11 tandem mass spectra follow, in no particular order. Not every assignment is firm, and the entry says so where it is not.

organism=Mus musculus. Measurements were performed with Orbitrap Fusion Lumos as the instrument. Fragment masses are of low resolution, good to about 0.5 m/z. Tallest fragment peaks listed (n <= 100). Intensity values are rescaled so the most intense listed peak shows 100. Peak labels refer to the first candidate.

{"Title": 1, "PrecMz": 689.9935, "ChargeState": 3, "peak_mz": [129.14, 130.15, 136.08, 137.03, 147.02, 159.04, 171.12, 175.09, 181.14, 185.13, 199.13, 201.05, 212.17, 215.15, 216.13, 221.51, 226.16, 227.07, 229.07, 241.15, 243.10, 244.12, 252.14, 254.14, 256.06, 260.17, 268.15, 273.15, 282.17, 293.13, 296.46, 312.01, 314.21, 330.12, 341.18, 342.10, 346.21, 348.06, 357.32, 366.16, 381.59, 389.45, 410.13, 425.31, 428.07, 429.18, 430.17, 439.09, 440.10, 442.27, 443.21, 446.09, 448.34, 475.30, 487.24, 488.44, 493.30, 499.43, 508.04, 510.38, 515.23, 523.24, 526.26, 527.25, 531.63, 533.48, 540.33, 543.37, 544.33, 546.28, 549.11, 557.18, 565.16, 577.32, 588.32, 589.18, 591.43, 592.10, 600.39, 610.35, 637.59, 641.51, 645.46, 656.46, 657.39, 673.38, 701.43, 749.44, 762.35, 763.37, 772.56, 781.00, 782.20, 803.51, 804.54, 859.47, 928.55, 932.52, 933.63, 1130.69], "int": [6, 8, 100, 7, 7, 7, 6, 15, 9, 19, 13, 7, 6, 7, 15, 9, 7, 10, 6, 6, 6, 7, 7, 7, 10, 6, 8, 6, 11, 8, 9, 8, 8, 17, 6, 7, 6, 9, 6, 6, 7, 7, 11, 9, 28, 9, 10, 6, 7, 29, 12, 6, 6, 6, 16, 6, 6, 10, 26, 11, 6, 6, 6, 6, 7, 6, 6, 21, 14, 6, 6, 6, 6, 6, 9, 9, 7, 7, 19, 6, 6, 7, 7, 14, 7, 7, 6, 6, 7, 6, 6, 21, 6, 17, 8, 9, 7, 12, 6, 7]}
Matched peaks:
175.09  y1
442.27  y4
543.37  y5
656.46  y6
803.51  y7
932.52  y8
1130.69  y10
425.31  y4-NH3
600.39  y11-H3PO4^2+
185.13  b2-H2O
256.06  b3-H2O
443.21  y4 isotope
657.39  y6 isotope
804.54  y7 isotope
Candidates, best first:
  DSAPTTPTS(ph)PTEFLTPGLR (0.75)
  DSAPTTPTSPT(ph)EFLTPGLR (0.05)
  DSAPTT(ph)PTSPTEFLTPGLR (0.05)
  DS(ph)APTTPTSPTEFLTPGLR (0.05)
These differ only in where the modification sits.

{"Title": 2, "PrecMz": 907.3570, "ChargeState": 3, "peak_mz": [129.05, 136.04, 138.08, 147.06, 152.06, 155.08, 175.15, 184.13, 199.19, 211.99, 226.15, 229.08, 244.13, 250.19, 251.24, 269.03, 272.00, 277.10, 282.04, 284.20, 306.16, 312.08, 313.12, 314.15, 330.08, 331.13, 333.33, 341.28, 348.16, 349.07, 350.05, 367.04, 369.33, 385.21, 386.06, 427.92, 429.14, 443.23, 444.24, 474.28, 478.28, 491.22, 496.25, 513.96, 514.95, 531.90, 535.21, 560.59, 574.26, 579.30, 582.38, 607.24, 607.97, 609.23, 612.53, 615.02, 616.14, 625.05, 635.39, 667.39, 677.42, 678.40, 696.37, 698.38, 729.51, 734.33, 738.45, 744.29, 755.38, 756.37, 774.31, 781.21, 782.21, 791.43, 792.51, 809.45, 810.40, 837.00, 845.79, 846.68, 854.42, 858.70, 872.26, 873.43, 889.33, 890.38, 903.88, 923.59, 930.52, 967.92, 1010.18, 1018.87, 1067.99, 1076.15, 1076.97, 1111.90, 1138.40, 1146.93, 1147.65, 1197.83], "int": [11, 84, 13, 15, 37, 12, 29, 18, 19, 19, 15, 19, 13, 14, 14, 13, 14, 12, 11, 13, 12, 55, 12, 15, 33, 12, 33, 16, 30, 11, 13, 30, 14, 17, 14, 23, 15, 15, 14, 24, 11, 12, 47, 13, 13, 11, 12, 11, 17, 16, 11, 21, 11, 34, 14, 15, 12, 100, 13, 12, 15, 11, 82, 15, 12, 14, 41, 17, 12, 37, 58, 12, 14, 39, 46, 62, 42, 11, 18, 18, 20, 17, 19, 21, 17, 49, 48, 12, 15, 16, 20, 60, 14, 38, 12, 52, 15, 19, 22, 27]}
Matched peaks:
175.15  y1
677.42  y7
734.33  y8
791.43  y9
625.05  y13^2+
229.08  b2
330.08  b3
930.52  y10-NH3
1076.15  y21-H3PO4^2+
312.08  b3-H2O
756.37  b14-H2O^2+
Candidates, best first:
  NNTAADTEDEES(ph)DGEDRGGGTSGSLR (0.98)

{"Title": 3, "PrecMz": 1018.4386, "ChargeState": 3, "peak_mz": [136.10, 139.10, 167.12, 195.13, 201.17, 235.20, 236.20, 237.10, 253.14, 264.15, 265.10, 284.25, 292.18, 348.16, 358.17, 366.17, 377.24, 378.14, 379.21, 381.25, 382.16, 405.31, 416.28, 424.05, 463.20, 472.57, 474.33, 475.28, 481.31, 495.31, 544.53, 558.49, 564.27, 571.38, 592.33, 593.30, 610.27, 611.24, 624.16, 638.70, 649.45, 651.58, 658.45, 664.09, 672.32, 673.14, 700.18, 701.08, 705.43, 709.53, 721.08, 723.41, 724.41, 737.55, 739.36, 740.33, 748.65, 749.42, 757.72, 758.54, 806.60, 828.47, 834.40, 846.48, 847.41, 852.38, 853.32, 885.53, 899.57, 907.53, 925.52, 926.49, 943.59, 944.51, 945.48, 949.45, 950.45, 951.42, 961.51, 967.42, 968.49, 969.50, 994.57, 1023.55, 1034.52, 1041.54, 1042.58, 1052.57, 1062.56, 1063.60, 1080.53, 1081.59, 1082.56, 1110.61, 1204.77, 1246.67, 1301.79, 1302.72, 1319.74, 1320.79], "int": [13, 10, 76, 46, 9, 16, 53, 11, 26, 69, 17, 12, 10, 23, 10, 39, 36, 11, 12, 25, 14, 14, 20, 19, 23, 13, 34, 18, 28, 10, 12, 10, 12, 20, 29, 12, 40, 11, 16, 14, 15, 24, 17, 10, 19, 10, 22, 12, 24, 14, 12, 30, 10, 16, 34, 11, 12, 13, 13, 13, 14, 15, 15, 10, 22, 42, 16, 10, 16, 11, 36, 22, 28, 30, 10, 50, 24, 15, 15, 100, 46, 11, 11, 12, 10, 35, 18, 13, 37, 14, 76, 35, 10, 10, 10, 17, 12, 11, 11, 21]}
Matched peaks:
284.25  y2
381.25  y3
649.45  y5
847.41  y7
944.51  y8
1041.54  y9
758.54  y13^2+
366.17  b3
481.31  b4
610.27  b5
723.41  b6
852.38  b7
967.42  b8
1080.53  b9
749.42  y7-H3PO4
846.48  y8-H3PO4
943.59  y9-H3PO4
1110.61  y10-H3PO4
709.53  y13-H3PO4^2+
348.16  b3-H2O
463.20  b4-H2O
834.40  b7-H2O
949.45  b8-H2O
1062.56  b9-H2O
1246.67  b11-H3PO4
672.32  b12-H3PO4^2+
721.08  b13-H3PO4^2+
1204.77  b22-H3PO4^2+
201.17  a2
1052.57  a9 or y19-H3PO4^2+
611.24  b5 isotope
724.41  b6 isotope
853.32  b7 isotope
945.48  y8 isotope
950.45  b8-H2O isotope
968.49  b8 isotope
1042.58  y9 isotope
1063.60  b9-H2O isotope
1081.59  b9 isotope
Candidates, best first:
  EVHDELEDLPS(ph)PPPPLS(ph)PPPTTS(ph)PHK (0.85)
  EVHDELEDLPS(ph)PPPPLS(ph)PPPTT(ph)SPHK (0.10)
These differ only in where the modification sits.

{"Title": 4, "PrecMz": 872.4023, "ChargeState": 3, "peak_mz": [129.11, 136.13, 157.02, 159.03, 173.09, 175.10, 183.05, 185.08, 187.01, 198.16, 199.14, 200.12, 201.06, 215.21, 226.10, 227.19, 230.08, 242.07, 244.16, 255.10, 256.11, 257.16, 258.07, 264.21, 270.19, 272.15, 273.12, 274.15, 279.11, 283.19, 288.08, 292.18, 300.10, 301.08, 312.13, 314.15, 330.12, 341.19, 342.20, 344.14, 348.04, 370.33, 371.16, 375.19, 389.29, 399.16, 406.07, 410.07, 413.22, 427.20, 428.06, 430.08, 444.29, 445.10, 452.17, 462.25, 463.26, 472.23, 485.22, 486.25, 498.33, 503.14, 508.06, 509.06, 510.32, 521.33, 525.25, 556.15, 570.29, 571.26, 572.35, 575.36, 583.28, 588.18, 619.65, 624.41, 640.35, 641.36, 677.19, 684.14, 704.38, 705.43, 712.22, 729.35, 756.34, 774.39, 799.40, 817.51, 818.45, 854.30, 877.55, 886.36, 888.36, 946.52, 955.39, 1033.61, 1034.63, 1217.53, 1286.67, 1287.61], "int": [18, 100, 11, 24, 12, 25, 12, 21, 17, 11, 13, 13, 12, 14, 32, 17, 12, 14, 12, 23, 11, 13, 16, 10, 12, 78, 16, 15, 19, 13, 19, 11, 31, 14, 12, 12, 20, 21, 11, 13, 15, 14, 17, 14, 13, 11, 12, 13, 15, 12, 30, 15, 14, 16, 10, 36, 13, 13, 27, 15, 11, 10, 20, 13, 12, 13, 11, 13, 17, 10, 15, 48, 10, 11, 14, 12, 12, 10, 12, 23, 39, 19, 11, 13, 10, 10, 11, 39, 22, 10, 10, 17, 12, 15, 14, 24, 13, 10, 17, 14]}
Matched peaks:
175.10  y1
274.15  y2
375.19  y3
462.25  y4
575.36  y5
704.38  y6
817.51  y7
946.52  y8
1033.61  y9
300.10  b2
413.22  b3
729.35  b7
257.16  y2-NH3
444.29  y4-H2O
1217.53  y11-H3PO4
640.35  b6-H2O
272.15  a2
472.23  a4
463.26  y4 isotope
705.43  y6 isotope
818.45  y7 isotope
1034.63  y9 isotope
Candidates, best first:
  WILSSAAPQGSDSS(ph)DSELELSTVR (0.75)
  WILSSAAPQGSDSSDS(ph)ELELSTVR (0.15)
  WILSSAAPQGSDS(ph)SDSELELSTVR (0.05)
These differ only in where the modification sits.

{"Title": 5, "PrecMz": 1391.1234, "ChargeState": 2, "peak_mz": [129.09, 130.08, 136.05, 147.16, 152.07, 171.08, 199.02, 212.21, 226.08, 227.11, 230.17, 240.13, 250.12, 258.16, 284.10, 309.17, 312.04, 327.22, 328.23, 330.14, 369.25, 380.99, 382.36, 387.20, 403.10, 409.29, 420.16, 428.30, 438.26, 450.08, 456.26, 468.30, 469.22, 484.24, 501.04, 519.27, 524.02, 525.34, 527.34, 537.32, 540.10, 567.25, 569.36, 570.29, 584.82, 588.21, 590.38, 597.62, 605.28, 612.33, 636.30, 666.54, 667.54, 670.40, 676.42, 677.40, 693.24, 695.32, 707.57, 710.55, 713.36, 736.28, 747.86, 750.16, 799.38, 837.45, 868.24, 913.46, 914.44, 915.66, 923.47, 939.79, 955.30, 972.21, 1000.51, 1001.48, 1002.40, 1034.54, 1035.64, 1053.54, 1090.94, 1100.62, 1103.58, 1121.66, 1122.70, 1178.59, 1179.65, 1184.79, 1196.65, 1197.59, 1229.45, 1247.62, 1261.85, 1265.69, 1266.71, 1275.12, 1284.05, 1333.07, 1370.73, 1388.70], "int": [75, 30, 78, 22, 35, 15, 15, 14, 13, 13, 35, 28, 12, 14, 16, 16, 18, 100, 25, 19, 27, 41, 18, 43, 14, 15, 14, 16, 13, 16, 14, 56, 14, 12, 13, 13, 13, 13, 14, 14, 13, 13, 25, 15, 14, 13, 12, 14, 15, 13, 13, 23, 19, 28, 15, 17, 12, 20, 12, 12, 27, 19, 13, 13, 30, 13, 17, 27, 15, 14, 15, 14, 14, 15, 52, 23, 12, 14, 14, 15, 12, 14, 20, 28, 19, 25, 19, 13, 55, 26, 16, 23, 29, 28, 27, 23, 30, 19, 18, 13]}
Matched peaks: no assignments
Candidates, best first: not identified

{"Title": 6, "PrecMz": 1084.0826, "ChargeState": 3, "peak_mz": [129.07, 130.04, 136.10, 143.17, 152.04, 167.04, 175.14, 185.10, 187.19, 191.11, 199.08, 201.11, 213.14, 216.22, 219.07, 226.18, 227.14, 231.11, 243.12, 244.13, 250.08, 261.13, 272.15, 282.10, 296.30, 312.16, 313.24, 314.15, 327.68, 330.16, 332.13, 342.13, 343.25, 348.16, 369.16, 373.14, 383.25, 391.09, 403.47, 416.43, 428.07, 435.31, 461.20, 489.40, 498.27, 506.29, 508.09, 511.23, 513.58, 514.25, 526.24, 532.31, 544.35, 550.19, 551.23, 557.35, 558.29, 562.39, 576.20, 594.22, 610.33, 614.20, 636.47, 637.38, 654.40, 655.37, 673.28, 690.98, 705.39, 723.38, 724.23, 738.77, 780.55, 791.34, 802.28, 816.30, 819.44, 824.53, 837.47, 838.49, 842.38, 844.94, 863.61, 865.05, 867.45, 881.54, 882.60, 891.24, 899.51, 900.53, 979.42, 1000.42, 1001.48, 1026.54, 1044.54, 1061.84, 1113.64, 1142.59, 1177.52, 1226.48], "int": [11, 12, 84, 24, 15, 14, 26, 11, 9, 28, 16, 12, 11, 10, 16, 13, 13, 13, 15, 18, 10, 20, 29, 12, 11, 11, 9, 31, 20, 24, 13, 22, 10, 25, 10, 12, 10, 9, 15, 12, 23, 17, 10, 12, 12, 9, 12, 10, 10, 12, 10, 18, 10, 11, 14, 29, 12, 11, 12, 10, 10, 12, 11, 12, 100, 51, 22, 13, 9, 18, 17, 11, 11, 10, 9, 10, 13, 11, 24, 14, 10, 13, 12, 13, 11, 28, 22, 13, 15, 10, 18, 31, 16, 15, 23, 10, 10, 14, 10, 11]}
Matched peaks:
175.14  y1
272.15  y2
373.14  y3
557.35  y5
654.40  y6
979.42  y9
1142.59  y10
219.07  b2
348.16  b3
550.19  b5
637.38  y6-NH3
723.38  y7-H3PO4
1044.54  y10-H3PO4
201.11  b2-H2O
330.16  b3-H2O
191.11  a2
891.24  b8 or y15^2+
136.10  immonium Y
558.29  y5 isotope
655.37  y6 isotope
Candidates, best first:
  SMESDPEDFSDETNTET(ph)LYGTS(ph)PPSTPR (0.30)
  SMESDPEDFS(ph)DETNTETLYGTS(ph)PPSTPR (0.25)
  SMESDPEDFSDETNT(ph)ETLYGTS(ph)PPSTPR (0.20)
  SMESDPEDFSDET(ph)NTETLYGTS(ph)PPSTPR (0.15)
These differ only in where the modification sits.

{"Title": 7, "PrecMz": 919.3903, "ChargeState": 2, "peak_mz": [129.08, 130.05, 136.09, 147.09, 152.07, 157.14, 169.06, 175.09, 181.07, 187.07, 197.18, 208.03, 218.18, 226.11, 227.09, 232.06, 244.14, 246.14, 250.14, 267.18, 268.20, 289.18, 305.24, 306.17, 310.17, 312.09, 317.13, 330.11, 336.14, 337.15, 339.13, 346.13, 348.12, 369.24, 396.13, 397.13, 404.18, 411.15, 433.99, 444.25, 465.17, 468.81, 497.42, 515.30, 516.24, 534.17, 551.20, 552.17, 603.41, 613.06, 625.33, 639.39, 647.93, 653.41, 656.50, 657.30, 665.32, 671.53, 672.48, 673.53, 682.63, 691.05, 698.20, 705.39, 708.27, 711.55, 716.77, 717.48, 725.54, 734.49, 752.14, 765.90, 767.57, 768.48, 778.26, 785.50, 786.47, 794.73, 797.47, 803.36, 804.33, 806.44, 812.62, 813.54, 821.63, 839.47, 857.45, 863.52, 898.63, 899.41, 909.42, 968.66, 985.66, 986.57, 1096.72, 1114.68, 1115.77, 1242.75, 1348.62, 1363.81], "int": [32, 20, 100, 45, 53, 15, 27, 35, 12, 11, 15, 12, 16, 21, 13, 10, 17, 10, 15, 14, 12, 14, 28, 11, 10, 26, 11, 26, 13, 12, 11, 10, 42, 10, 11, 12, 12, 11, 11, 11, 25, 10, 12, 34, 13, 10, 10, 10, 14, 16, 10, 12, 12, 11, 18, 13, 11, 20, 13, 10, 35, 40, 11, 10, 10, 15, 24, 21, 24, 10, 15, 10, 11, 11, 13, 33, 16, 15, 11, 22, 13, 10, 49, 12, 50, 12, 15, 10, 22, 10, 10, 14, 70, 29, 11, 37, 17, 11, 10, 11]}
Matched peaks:
218.18  y2
305.24  y3
515.30  y5
671.53  y6
785.50  y7
898.63  y8
985.66  y9
1114.68  y10
1242.75  y11
175.09  b2
129.08  y1-H2O
768.48  y7-NH3
157.14  b2-H2O
244.14  b3-H3PO4
411.15  b4-H3PO4
147.09  a2 or y1
516.24  y5 isotope
786.47  y7 isotope
986.57  y9 isotope
1115.77  y10 isotope
Candidates, best first:
  SSS(ph)S(ph)SQESLNRPLSAK (0.40)
  SSSS(ph)S(ph)QESLNRPLSAK (0.25)
  SS(ph)SS(ph)SQESLNRPLSAK (0.05)
  SSS(ph)SS(ph)QESLNRPLSAK (0.05)
  something else (0.25)
These differ only in where the modification sits.

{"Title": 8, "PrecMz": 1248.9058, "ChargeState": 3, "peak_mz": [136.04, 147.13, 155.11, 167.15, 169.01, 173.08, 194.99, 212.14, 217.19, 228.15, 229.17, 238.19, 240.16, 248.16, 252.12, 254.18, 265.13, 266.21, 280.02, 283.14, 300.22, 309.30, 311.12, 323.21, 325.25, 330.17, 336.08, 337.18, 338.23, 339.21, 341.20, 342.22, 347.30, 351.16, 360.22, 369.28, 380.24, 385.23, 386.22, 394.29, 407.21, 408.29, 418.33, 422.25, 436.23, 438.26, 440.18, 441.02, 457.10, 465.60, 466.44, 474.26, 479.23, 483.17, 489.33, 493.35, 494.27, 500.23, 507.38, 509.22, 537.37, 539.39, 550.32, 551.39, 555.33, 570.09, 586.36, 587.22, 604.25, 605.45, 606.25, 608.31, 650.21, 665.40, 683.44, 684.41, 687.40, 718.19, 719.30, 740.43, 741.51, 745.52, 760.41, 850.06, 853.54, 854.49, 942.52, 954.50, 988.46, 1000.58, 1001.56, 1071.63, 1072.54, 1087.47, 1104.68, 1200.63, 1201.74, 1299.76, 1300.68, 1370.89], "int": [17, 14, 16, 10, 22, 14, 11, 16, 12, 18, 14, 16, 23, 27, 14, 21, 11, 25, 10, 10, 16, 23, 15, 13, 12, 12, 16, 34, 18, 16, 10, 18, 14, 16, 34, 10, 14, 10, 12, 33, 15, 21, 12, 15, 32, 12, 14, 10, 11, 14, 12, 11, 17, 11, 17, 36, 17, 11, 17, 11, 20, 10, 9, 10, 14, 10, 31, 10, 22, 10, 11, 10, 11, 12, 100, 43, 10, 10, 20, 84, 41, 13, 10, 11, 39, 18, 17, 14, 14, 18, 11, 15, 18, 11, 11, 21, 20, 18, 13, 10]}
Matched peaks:
147.13  y1
248.16  y2
347.30  y3
418.33  y4
489.33  y5
586.36  y6
683.44  y7
342.22  y7^2+
740.43  y8
853.54  y9
1000.58  y10
1071.63  y11
1200.63  y12
1299.76  y13
1370.89  y14
386.22  b4
483.17  b5
330.17  y3-NH3
665.40  y7-H2O
254.18  b3-H2O
1087.47  b10-NH3
587.22  y6 isotope
684.41  y7 isotope
741.51  y8 isotope
854.49  y9 isotope
1001.56  y10 isotope
1300.68  y13 isotope
Candidates, best first:
  ASLNPFDEDDLSS(ph)PTEGAIS(ph)PAAVEAFLGPPAAVTK (0.60)
  ASLNPFDEDDLS(ph)SPTEGAIS(ph)PAAVEAFLGPPAAVTK (0.20)
  ASLNPFDEDDLS(ph)S(ph)PTEGAISPAAVEAFLGPPAAVTK (0.05)
  ASLNPFDEDDLSS(ph)PT(ph)EGAISPAAVEAFLGPPAAVTK (0.05)
These differ only in where the modification sits.

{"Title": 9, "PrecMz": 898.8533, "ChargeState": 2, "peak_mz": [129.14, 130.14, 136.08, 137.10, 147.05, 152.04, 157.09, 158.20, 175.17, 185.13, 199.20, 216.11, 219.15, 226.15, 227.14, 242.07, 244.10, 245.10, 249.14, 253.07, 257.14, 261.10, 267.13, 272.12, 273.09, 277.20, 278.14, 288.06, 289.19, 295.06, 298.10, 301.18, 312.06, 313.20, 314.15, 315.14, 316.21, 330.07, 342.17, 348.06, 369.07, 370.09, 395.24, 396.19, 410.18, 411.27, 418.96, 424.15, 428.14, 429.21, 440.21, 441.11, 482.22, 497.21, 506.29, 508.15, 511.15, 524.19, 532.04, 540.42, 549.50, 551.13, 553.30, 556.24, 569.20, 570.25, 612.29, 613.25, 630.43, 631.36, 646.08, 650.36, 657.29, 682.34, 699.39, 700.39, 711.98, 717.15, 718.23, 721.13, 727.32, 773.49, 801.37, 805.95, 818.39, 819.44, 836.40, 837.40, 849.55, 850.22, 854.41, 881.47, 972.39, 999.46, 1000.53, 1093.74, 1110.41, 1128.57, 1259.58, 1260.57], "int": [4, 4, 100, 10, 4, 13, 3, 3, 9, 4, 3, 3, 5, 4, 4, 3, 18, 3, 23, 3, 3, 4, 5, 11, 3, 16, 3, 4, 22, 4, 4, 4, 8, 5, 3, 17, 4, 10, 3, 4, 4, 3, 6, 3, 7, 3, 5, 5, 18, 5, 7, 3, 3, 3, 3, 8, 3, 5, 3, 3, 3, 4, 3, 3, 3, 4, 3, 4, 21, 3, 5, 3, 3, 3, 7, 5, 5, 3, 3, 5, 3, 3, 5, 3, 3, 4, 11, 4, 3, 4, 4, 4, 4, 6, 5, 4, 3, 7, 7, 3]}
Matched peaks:
175.17  y1
289.19  y2
277.20  b2
440.21  b3
700.39  b5
272.12  y2-NH3
612.29  y5-H2O
613.25  y5-NH3
699.39  y6-H3PO4
836.40  y7-H3PO4
999.46  y8-H3PO4
1128.57  y9-H3PO4
1259.58  y10-H3PO4
553.30  b4-H2O
682.34  b5-H2O
249.14  a2
630.43  y5 or y10-H3PO4^2+
837.40  y7-H3PO4 isotope
1260.57  y10-H3PO4 isotope
Candidates, best first:
  YLYMEYHS(ph)PEDNR (0.99)

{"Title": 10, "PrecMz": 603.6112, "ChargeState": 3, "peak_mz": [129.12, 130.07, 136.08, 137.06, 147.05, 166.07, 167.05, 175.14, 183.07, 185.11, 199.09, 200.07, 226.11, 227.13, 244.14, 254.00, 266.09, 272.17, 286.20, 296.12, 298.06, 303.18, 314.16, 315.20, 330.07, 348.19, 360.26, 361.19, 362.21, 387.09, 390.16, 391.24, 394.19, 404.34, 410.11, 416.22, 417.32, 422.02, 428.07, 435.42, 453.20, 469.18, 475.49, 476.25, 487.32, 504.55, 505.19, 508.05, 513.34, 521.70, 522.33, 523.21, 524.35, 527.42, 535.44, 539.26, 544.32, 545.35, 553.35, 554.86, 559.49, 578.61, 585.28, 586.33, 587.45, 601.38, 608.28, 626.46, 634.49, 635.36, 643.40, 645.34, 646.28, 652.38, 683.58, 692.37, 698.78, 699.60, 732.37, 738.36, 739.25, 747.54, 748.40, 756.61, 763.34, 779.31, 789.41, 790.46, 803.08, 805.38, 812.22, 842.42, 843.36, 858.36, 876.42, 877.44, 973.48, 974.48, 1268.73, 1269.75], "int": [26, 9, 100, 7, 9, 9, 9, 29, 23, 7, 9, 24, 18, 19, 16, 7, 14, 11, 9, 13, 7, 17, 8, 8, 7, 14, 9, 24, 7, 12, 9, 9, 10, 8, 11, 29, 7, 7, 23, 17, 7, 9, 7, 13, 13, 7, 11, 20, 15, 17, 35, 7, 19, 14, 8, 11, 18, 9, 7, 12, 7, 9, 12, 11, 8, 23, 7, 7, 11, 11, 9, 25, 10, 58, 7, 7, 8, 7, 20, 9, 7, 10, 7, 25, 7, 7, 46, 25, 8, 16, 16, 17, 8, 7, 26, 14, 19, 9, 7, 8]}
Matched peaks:
175.14  y1
303.18  y2
416.22  y3
544.32  y4
645.34  y5
732.37  y6
789.41  y7
876.42  y8
973.48  y9
487.32  y9^2+
635.36  y11^2+
805.38  y14^2+
200.07  b2
315.20  b3
539.26  b10^2+
521.70  y10-H3PO4^2+
1268.73  y12-H3PO4
183.07  b2-NH3
298.06  b3-NH3
738.36  b7-H3PO4
417.32  y3 isotope
545.35  y4 isotope
646.28  y5 isotope
790.46  y7 isotope
877.44  y8 isotope
974.48  y9 isotope
Candidates, best first:
  AQDKPES(ph)PSGSTQIQR (0.99)

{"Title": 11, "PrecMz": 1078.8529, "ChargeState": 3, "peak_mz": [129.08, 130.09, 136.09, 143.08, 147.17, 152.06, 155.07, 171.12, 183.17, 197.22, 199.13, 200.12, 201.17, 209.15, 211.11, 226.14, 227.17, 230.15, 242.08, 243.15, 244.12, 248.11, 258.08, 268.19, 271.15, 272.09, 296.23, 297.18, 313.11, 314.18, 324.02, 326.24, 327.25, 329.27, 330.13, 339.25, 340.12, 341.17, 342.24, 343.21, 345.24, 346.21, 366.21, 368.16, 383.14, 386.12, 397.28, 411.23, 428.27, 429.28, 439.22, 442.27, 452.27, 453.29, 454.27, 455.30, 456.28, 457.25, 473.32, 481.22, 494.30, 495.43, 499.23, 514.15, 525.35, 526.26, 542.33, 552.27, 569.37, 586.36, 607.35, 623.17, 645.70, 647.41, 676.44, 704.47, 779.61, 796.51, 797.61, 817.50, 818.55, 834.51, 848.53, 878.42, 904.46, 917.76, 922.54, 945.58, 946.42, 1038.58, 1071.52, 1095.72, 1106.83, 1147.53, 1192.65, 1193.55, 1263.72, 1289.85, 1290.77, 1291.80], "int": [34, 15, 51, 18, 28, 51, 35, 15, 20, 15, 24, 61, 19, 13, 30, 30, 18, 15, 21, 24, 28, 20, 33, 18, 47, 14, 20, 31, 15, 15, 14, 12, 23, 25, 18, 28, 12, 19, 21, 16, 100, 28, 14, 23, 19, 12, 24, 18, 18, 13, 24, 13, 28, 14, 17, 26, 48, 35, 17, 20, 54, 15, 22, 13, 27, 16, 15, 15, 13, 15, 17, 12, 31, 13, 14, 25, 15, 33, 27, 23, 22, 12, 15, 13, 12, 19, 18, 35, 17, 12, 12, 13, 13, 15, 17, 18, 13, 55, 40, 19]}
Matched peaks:
147.17  y1
248.11  y2
345.24  y3
473.32  y4
586.36  y5
796.51  y7
1038.58  y10
1095.72  y11
1192.65  y12
1289.85  y13
129.08  b2
200.12  b3
271.15  b4
136.09  b4^2+
342.24  b5
230.15  y2-H2O
327.25  y3-H2O
455.30  y4-H2O
456.28  y4-NH3
569.37  y5-NH3
439.22  b6-H2O
552.27  b7-H2O
243.15  a4
314.18  a5
542.33  a7
1290.77  y13 isotope
Candidates, best first:
  GAAAADLLSSS(ph)PESQHGGTQPPGGGQPLLQPTK (0.45)
  GAAAADLLSSSPES(ph)QHGGTQPPGGGQPLLQPTK (0.15)
  GAAAADLLS(ph)SSPESQHGGTQPPGGGQPLLQPTK (0.15)
  GAAAADLLSSSPESQHGGT(ph)QPPGGGQPLLQPTK (0.10)
  something else (0.15)
These differ only in where the modification sits.